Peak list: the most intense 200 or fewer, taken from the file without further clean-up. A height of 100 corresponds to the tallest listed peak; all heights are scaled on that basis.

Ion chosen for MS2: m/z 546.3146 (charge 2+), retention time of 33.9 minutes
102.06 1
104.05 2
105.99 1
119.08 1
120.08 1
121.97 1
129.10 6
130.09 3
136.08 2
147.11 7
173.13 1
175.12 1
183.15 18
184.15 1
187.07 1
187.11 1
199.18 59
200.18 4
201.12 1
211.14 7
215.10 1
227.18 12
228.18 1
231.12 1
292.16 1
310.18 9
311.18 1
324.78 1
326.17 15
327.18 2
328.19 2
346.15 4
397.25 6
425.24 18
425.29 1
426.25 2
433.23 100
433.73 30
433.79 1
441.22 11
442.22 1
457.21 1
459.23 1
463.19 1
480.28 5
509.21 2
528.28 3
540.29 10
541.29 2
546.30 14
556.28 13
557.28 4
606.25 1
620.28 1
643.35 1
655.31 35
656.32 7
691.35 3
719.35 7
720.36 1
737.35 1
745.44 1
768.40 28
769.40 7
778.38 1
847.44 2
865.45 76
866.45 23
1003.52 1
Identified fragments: 433.23 is y7^2+, 865.45 is y7, 199.18 is a2, 655.31 is y5, 433.73 is y7^2+ isotope, 768.40 is y6, 866.45 is y7 isotope, 183.15 is int(IP-CO), 425.24 is int(PLDV), 326.17 is int(PLD), 556.28 is int(PLDVM), 227.18 is b2, 441.22 is y3, 540.29 is y4, 310.18 is y2, 769.40 is y6 isotope, 147.11 is y1, 211.14 is int(IP), 719.35 is int(PLDVMY), 656.32 is y5 isotope, 129.10 is y1-H2O, 200.18 is a2 isotope, 346.15 is int(DVM), 557.28 is int(PLDVM) isotope, 130.09 is y1-NH3, 136.08 is imm Y, 847.44 is y7-H2O, 426.25 is int(PLDV) isotope, 104.05 is imm M, 509.21 is int(DVMY), 328.19 is int(LDV), 327.18 is int(PLD) isotope, 541.29 is y4 isotope, 215.10 is int(DV), 292.16 is y2-H2O, 459.23 is int(LDVM), 184.15 is int(IP-CO) isotope, 228.18 is b2 isotope, 231.12 is int(VM), 187.11 is int(DV-CO)
Top candidate: LIPLDVMYK (99%)
Elemental formula: C52H86N10O13S
Calculated mass: 1090.6097 Da
Error: +4.6 ppm
Intensity explained: 91%
Cleavages seen: 7 of 8
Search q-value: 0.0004
Protein match: Type-2 serine--tRNA ligase (serS, O30520)
Residues whose order the peaks leave open: none

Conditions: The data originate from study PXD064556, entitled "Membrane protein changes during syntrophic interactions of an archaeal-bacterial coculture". Species listed for the study: Nitratidesulfovibrio vulgaris str. Hildenborough and Methanococcus maripaludis S2. The sample: treatment: monoculture; material: whole cells; medium: CCMA medium, anaerobic, 37 °C; time: stationary phase. Proteolysis was carried out with trypsin. Instrument: Orbitrap Exploris 480 (fragmentation by HCD).